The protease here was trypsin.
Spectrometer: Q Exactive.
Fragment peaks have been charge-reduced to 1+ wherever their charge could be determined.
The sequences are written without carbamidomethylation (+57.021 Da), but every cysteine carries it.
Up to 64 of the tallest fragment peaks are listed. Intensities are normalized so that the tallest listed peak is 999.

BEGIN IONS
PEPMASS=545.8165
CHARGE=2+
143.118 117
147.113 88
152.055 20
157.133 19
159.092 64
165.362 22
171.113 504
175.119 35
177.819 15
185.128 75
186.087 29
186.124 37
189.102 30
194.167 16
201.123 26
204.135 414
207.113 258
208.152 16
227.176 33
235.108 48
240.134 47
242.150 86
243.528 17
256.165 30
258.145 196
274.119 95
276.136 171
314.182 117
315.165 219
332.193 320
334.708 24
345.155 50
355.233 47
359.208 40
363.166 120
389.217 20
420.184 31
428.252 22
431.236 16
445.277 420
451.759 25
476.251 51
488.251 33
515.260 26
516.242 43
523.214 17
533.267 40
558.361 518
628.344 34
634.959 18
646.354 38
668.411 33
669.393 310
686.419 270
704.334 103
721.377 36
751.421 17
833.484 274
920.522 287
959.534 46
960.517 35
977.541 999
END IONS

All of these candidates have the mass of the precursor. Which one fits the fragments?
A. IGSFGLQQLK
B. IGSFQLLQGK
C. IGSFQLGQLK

Best fit: B
b and y ions matched in the spectrum: 7 for A, 13 for B and 11 for C.

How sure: firm
Fragment annotation: y9 (977.54), y5 (558.36), b2 (171.11), y4 (445.28), y2 (204.14), y3 (332.19), y6-NH3 (669.39), y8 (920.52), y7 (833.48), y6 (686.42), internal SF-CO (207.11), y3-NH3 (315.17), b3 (258.15), internal FQ (276.14), internal SFQ (363.17), y3-H2O (314.18), a2 (143.12), y1 (147.11), internal QL (242.15), internal SFQL (476.25), internal SFQ-H2O (345.16), internal SF (235.11), b3-H2O (240.13), internal QLL (355.23), y9-H2O (959.53), b5-NH3 (516.24), b5 (533.27), b6 (646.35), y2-H2O (186.12), y9-NH3 (960.52), b6-H2O (628.34), internal LL (227.18), internal GSFQ (420.18), internal QG (186.09), b5-H2O (515.26), y8-H2O 2+ (451.76), y4-NH3 (428.25), internal FQL (389.22)